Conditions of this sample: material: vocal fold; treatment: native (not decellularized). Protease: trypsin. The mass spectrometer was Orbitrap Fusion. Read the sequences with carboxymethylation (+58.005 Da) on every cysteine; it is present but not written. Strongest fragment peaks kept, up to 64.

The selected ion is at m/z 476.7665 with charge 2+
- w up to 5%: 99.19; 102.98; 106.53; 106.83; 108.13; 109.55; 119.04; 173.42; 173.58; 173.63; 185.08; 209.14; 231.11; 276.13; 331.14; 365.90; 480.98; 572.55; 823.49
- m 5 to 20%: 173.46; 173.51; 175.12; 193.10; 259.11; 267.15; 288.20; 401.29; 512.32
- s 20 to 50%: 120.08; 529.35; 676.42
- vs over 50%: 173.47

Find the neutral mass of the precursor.
Multiplying (m/z − 1.00728) by 2 gives a neutral mass of 951.518 Da.

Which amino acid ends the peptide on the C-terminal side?
R, arginine.

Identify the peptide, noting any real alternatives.
[+42.0106]-SFFQLLR (0.99)

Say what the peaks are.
{"y1": 175.12, "y2": 288.20, "y3": 401.29, "y4": 529.35, "y5": 676.42, "y6": 823.49, "y4-NH3": 512.32, "b2-H2O": 259.11, "int FQ": 276.13, "imm. F": 120.08}

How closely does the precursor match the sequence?
Error +0.7 ppm vs. calculated m/z 476.7662.